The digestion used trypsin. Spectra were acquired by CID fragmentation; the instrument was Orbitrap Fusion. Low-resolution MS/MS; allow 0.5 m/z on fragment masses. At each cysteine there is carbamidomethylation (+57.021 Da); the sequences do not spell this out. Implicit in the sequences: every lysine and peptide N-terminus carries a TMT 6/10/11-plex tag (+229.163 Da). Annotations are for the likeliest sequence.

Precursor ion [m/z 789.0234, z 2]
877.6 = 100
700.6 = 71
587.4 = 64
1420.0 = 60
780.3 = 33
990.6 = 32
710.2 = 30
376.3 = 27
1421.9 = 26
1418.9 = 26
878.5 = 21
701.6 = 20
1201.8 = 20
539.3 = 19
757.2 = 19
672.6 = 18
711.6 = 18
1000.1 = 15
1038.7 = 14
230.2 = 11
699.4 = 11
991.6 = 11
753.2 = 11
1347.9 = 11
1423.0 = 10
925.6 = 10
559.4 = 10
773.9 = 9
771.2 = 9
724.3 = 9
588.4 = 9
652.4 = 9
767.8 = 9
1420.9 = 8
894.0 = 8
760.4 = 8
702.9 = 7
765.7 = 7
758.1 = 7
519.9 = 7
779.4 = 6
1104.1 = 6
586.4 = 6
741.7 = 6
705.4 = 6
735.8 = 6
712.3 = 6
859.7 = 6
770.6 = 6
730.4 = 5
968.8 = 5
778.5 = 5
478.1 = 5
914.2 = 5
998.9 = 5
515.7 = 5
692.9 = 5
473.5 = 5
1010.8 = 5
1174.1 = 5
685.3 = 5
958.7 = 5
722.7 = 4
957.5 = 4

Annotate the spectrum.
376.3 y1 | 539.3 y2 | 652.4 y3 | 877.6 y5 | 990.6 y6 | 587.4 b1 | 700.6 b2 | 925.6 b4 | 1038.7 b5 | 519.9 b5^2+ | 1201.8 b6 | 559.4 a1 | 672.6 a2 | 1010.8 a5 | 780.3 parent-H2O^2+ | 588.4 b1 isotope | 701.6 b2 isotope | 878.5 y5 isotope | 991.6 y6 isotope

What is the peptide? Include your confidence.
1) KIPQLYK [99%]

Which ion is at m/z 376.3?
m/z 376.3 is assigned as y1, that is, the last residue (K), charge 1+.

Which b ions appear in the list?
b1, b2, b4, b5 and b6.